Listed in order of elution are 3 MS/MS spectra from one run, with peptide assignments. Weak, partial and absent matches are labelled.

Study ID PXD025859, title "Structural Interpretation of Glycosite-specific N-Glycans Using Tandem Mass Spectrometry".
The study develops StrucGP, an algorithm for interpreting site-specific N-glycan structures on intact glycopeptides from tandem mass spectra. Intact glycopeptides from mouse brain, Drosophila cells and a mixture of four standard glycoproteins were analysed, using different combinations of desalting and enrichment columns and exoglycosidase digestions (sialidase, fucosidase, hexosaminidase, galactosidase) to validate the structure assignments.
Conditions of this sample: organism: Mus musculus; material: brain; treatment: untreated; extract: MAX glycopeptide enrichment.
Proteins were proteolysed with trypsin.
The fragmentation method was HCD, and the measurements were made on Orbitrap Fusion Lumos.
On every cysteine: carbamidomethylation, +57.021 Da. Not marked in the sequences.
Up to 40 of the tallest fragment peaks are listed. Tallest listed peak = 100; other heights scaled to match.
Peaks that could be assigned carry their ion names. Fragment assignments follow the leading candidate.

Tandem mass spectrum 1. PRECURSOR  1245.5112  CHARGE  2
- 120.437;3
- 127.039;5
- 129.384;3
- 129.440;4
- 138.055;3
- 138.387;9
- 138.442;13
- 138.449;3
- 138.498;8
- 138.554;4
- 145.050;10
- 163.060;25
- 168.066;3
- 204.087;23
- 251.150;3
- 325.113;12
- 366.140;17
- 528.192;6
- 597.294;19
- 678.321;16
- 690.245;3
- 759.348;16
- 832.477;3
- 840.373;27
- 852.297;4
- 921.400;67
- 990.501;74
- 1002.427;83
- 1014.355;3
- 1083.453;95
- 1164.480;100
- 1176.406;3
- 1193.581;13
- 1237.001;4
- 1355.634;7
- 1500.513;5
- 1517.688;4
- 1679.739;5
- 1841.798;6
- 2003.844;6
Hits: no confident match

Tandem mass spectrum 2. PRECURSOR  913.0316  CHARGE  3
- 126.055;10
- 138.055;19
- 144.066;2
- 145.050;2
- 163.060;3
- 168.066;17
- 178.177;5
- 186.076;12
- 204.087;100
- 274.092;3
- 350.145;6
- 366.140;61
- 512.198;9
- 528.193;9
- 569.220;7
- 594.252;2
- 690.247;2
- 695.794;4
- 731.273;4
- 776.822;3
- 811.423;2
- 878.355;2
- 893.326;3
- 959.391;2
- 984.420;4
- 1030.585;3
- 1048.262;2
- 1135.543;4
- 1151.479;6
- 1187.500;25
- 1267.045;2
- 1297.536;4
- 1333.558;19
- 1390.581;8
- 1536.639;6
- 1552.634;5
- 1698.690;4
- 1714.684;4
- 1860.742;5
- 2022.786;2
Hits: none found

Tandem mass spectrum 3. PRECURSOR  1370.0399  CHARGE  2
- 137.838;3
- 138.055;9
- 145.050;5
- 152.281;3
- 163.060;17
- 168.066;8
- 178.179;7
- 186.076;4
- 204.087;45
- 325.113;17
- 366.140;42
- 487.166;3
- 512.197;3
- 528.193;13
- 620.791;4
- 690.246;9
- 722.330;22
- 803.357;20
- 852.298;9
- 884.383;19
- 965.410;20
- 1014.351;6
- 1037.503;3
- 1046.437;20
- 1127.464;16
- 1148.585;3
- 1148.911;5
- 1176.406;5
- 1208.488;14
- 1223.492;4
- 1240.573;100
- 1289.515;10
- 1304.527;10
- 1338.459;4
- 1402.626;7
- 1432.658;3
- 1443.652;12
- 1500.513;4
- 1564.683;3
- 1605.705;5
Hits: unknown